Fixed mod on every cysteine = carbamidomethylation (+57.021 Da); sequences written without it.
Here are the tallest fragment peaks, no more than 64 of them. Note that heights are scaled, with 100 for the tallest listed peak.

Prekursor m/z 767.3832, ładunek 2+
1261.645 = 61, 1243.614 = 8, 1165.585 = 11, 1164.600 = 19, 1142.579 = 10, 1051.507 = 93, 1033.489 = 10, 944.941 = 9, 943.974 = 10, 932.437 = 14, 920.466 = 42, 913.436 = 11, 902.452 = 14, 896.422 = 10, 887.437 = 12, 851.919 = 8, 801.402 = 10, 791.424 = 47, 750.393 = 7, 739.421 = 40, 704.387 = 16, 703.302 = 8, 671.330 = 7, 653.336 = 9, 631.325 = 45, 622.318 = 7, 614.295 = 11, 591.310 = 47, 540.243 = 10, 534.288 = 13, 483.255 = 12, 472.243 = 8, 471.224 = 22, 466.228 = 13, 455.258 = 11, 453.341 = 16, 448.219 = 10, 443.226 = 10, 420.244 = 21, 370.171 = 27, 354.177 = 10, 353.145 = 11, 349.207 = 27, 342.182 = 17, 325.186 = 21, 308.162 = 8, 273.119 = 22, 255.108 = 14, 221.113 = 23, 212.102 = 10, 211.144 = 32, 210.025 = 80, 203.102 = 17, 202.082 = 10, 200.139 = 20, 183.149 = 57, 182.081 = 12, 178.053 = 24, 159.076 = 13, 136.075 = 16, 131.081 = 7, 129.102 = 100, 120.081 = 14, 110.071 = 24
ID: ASNPIMESIGNAKTT
Est. probability: 0.99
Monoisotopic mass: 1532.7505 Da
Precursor error: +0.9 ppm
Intensity explained: 61%
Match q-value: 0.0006
Source protein: Unconventional myosin-Va (MYO5A, Q9Y4I1)
Neutral mass: 1532.752 Da
Termini: one end was not made by the enzyme
Residues whose order the peaks leave open: A1-S2
Fragment matches: 221.113 [y2] | 349.207 [y3] | 420.244 [y4] | 534.288 [y5] | 591.310 [y6] | 704.387 [y7] | 791.424 [y8] | 920.466 [y9] | 1051.507 [y10] | 1164.600 [y11] | 1261.645 [y12] | 631.325 [y12++] | 159.076 [b2] | 273.119 [b3] | 370.171 [b4] | 483.255 [b5] | 614.295 [b6] | 203.102 [y2-H2O] | 902.452 [y9-H2O] | 1033.489 [y10-H2O] | 622.318 [y12-H2O++] | 255.108 [b3-H2O] | 353.145 [b4-NH3] | 466.228 [b5-NH3] | 131.081 [a2] | 455.258 [a5] | 183.149 [int(PI-CO)] | 200.139 [int(AK)] | 202.082 [int(SN)] | 211.144 [int(PI)] | 212.102 [int(NP)] | 325.186 [int(NPI)] | 342.182 [int(PIM)] | 471.224 [int(PIME)]

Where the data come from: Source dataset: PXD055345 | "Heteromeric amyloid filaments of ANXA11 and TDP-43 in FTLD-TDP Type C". Sample origin: Homo sapiens. Experimental condition: material: prefrontal cortex, sarkosyl-insoluble filament extract; clinical group: FTLD-TDP type C; extract: sarkosyl-insoluble, chymotrypsin digest; fraction: 4. Enzyme: chymotrypsin. MS2 spectra: HCD, acquired on Q Exactive Plus.